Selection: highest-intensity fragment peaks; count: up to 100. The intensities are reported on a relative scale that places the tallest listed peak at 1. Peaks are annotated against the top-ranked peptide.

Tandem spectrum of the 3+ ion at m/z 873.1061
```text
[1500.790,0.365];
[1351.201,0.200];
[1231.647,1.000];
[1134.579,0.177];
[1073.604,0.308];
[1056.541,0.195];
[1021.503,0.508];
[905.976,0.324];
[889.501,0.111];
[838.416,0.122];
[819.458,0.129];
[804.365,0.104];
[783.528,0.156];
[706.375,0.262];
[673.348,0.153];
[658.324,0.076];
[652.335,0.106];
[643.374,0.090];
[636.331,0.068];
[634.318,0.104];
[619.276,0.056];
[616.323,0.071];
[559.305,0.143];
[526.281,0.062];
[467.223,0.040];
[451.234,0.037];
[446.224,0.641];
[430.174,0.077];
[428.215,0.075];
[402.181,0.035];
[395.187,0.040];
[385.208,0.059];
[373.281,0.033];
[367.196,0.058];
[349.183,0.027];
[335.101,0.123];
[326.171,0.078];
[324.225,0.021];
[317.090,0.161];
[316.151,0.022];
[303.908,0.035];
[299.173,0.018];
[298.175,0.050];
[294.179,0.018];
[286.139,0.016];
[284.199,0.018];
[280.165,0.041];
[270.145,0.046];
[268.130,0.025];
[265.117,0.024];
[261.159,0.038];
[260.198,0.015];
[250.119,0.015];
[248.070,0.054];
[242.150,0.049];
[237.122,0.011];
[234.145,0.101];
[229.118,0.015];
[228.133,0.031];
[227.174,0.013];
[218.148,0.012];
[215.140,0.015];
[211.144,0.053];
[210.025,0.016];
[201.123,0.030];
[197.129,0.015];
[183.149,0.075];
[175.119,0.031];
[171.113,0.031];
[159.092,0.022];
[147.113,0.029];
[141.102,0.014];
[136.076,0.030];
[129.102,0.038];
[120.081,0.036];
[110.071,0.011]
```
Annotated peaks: 120.08 imm. F, 129.10 y1-H2O, 147.11 y1, 183.15 internal-LP-CO, 201.12 internal-SL, 211.14 internal-LP, 229.12 internal-ID, 234.15 y2, 248.07 b2, 261.16 internal-LF, 268.13 internal-PST-H2O, 270.15 internal-TPA, 280.17 internal-SLP-H2O, 286.14 internal-PST, 298.18 internal-SLP, 316.15 internal-IDS, 317.09 b3-H2O, 324.23 internal-LPL, 326.17 internal-PID, 335.10 b3, 367.20 internal-PATP, 385.21 internal-PLSS, 428.22 y4-H2O, 430.17 b4-H2O, 446.22 y4, 559.31 y5, 616.32 y11++, 658.32 b6, 706.38 y6, 819.46 y7, 1021.50 y9, 1231.65 y11, 1500.79 y14
Candidate peptides:
1. SC[Carbamidomethyl]SLPLSSPSTPATPIDSLFLPDSK, probability 99%
Modified residues: carbamidomethylation on C2 | Formula: C115H185N27O40S | Monoisotopic mass: 2616.2993 Da | Precursor mass error: -1.1 ppm | Matched intensity: 60% | Protein match: Phosphoribosylformylglycinamidine synthase (PPAR00522_LOCUS18776, A0A7S0YPV6) | Observed mass: 2616.296 Da

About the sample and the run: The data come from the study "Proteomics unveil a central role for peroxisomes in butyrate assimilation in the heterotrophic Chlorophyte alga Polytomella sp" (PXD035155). Species sampled: Polytomella sp. SAG 198.80. enzyme=trypsin. Instrument for these spectra: Q Exactive HF.